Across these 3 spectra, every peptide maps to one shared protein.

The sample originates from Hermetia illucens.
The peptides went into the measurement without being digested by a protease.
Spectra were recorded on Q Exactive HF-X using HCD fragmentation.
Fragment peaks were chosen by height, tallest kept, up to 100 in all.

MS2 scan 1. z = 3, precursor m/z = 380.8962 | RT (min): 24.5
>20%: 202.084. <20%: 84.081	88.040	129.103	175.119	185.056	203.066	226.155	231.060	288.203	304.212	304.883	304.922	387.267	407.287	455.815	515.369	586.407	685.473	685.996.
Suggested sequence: DDPKVAKVLR, 99%
Marked peaks:
84.08,imm K-NH3
88.04,a1
175.12,y1
203.07,a2
231.06,b2
288.20,y2
304.21,y8(3+)
387.27,y3
407.29,y7(2+)
455.82,y8(2+)
515.37,y4
586.41,y5
685.47,y6

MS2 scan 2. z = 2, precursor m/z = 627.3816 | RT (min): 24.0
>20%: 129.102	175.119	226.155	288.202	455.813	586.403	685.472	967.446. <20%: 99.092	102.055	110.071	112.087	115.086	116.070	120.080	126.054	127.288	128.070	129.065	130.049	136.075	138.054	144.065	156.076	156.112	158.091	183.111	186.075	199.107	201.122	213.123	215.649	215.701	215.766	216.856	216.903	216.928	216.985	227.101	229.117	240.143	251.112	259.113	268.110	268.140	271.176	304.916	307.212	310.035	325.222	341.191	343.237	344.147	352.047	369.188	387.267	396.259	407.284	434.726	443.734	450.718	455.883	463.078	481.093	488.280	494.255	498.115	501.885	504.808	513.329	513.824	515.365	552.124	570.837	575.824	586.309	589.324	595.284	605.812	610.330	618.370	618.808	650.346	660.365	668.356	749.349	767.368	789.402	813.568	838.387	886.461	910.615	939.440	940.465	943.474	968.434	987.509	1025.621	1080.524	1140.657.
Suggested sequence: LDDPKVAKVLR, 99%
Marked peaks:
112.09,imm R-NH3
158.09,y1-NH3
175.12,y1
201.12,a2
226.16,int PK
229.12,b2
271.18,y2-NH3
288.20,y2
325.22,int PKV
343.24,y6(2+)
344.15,b3
387.27,y3
396.26,int PKVA
407.28,y7(2+)
455.81,y8(2+)
504.81,y9-NH3(2+)
513.33,y9(2+)
515.37,y4
570.84,y10(2+)
586.40,y5
618.37,parent-H2O(2+)
650.35,b6-H2O
668.36,b6
685.47,y6
813.57,y7
910.62,y8
1140.66,y10

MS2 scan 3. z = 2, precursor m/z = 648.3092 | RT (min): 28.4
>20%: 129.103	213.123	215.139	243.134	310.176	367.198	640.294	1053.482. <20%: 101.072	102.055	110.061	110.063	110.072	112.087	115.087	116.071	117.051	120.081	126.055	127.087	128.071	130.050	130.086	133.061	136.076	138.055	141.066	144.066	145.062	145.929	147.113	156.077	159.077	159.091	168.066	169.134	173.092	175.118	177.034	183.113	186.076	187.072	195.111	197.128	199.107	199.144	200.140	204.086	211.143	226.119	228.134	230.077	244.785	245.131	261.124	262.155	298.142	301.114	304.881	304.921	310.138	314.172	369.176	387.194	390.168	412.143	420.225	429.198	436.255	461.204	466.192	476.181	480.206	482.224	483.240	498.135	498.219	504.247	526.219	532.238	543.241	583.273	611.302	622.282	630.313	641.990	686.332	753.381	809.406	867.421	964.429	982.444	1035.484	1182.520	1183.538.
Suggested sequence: LEADNIGTDGYK, 99%
Marked peaks:
102.06,imm E
129.10,y1-H2O
130.09,y1-NH3
136.08,imm Y
141.07,int GT-H2O
147.11,y1
159.08,int GT
187.07,int AD
200.14,int NI-CO
215.14,a2
228.13,int NI
230.08,int DN
243.13,b2
301.11,int ADN
310.18,y2
314.17,b3
367.20,y3
429.20,b4
482.22,y4
526.22,b5-NH3
543.24,b5
583.27,y5
622.28,y6-H2O
640.29,y6
753.38,y7
867.42,y8
964.43,y9-H2O
982.44,y9
1035.48,y10-H2O
1053.48,y10
1182.52,y11

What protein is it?
Uncharacterized protein (HERILL_LOCUS6160, A0A7R8UMF6).

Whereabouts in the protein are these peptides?
LDDPKVAKVLR (19-29), DDPKVAKVLR (20-29), LEADNIGTDGYK (30-41).

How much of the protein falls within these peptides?
23 of 104 amino acid residues (22%).